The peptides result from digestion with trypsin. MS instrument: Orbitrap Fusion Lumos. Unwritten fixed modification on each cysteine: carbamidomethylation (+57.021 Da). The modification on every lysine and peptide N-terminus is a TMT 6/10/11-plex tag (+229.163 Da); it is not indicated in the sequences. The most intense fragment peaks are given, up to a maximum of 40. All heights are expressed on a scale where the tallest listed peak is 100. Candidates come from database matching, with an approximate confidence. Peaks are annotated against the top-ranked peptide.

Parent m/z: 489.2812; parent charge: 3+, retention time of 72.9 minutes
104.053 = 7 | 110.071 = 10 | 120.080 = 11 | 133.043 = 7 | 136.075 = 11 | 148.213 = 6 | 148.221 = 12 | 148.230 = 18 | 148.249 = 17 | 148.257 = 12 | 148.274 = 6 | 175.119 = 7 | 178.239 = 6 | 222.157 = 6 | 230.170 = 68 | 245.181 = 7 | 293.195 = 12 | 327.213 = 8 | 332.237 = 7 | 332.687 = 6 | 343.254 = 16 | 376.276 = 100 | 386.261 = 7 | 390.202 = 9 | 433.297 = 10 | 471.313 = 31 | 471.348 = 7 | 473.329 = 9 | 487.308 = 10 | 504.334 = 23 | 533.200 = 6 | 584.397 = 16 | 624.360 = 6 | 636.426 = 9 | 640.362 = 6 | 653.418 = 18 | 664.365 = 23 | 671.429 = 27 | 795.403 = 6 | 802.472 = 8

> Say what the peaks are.
y1 +K = 376.276, y2 +Q = 504.334, y3 +C = 664.365, y3^2 = 332.687, y4 +M = 795.403, b1 +L = 343.254, b2 +Q = 471.313, b3 +I = 584.397, b4 +S = 671.429, b5 +M = 802.472, y2-17 = 487.308, b4-18 = 653.418, immonium M = 104.053, immonium C(cam) = 133.043, whole tag = 230.170

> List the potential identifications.
LQISMCQK [99%]